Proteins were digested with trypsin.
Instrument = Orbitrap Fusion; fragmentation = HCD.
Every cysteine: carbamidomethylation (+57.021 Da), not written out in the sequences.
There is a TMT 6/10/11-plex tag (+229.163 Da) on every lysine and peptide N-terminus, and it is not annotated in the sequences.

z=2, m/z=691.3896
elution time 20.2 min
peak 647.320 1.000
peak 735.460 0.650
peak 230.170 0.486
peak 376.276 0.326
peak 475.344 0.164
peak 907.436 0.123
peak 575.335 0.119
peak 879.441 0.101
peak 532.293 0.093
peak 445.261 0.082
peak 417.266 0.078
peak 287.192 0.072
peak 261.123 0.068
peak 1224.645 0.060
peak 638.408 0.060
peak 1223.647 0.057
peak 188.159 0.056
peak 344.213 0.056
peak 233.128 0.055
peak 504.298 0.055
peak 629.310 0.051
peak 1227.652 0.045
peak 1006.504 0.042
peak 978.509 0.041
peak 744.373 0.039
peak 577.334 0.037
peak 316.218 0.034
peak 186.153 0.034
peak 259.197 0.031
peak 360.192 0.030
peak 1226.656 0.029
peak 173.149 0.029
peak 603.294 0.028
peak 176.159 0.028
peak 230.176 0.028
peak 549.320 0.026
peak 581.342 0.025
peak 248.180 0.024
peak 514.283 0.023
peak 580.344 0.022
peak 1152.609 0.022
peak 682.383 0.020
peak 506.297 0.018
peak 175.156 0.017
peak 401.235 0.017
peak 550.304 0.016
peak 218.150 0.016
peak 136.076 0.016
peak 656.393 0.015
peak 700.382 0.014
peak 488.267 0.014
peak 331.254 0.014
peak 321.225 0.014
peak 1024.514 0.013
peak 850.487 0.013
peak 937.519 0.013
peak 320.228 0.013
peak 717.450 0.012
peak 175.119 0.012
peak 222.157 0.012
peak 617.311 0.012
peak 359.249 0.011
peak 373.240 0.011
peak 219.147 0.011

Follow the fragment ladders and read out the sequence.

The precursor m/z of 691.3896 at charge 2+ translates to a neutral mass of 1380.765 Da.

y series read C-terminus first; origin at water plus a proton (19.018):
y1 376.276: +357.258 = K(+229.16)
y2 475.344: +99.068 = V
y3 638.408: +163.064 = Y
y4 735.460: +97.052 = P
y5 850.487: +115.027 = D
y6 937.519: +87.032 = S
MH+ exceeds the last y ion by 444.25, corresponding to a gap (could be N + T, or Q + S, after taking off the terminal +229.16, in either order)

Here is the b series, read from the N-terminus and starting from a proton (1.007):
b1 287.192: +286.185 = G with the terminal +229.16
b2 344.213: +57.021 = G
b3 445.261: +101.048 = T
b4 532.293: +87.032 = S
b5 647.320: +115.027 = D
b6 744.373: +97.053 = P
b7 907.436: +163.063 = Y
b8 1006.504: +99.068 = V
The last b ion falls 357.26 short of MH+ minus water, which corresponds to K(+229.16)

The match is GGTSDPYVK (calculated mass 1380.765 Da).

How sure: 99%
Peak labels: 136.076: Y immonium | 230.170: cleaved tag | 233.128: int(PY-CO) | 259.197: a1 | 261.123: int(PY) | 287.192: b1 | 316.218: a2 | 344.213: b2 | 359.249: y1-NH3 | 360.192: int(PYV) | 376.276: y1 | 417.266: a3 | 445.261: b3 | 475.344: y2 | 504.298: a4 | 514.283: b4-H2O | 532.293: b4 | 629.310: b5-H2O | 638.408: y3 | 647.320: b5 | 682.383: prec-H2O++ | 717.450: y4-H2O | 735.460: y4 | 744.373: b6 | 850.487: y5 | 879.441: a7 | 907.436: b7 | 937.519: y6 | 978.509: a8 | 1006.504: b8